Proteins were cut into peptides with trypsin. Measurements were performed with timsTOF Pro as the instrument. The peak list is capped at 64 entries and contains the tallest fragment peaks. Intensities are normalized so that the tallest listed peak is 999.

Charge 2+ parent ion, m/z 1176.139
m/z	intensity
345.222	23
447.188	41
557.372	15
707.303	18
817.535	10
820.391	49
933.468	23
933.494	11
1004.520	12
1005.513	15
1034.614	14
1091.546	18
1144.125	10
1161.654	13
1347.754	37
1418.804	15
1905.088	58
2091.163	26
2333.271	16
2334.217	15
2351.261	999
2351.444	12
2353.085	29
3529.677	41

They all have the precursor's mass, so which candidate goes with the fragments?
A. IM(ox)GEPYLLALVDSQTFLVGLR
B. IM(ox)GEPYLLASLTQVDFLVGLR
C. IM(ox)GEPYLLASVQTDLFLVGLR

Answer: C, IM(ox)GEPYLLASVQTDLFLVGLR.

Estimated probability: 99%
Matched peaks: 2351.26 -> precursor, 1905.09 -> y(17), 820.39 -> b(7), 447.19 -> b(4), 1347.75 -> y(12), 2091.16 -> y(19), 933.47 -> b(8), 345.22 -> y(3), 1091.55 -> b(10), 707.30 -> b(6), 557.37 -> y(5), 1418.80 -> y(13), 1161.65 -> y(10), 1004.52 -> b(9), 817.54 -> y(7)